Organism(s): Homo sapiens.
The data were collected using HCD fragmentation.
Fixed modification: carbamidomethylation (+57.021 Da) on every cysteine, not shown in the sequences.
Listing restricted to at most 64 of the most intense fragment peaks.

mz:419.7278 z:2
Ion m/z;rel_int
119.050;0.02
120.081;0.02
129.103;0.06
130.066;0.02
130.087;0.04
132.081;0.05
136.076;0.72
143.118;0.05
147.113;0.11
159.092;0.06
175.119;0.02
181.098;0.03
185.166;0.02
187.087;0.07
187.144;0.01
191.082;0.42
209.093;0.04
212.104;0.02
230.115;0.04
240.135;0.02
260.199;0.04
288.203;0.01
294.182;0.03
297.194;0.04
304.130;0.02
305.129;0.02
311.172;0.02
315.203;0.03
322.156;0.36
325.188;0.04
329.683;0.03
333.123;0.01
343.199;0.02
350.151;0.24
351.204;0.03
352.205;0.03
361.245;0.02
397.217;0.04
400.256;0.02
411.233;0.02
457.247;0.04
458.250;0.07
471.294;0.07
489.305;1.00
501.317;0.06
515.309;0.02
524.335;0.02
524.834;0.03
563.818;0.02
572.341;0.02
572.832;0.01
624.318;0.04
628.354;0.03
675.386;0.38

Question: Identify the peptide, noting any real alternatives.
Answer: YWAGTIK
Conf.: 98%

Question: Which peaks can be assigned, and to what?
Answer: y1-H2O = 129.10 | y1-NH3 = 130.09 | immonium Y = 136.08 | y1 = 147.11 | immonium W = 159.09 | AGT-H2O internal = 212.10 | AGT internal = 230.12 | y2 = 260.20 | a2 = 322.16 | y6-NH3^2 = 329.68 | AGTI internal = 343.20 | b2 = 350.15 | y3 = 361.25 | y4-H2O = 400.26 | y5-H2O = 471.29 | y5 = 489.31 | y6 = 675.39

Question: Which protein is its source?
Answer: Integrin alpha-9 (ITGA9, Q13797), residues 216 to 222.

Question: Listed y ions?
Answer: y1, y2, y3, y5 and y6.

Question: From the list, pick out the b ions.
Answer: b2.

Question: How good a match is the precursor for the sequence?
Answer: Using the theoretical m/z of 419.7265, one obtains an error of +3.0 ppm.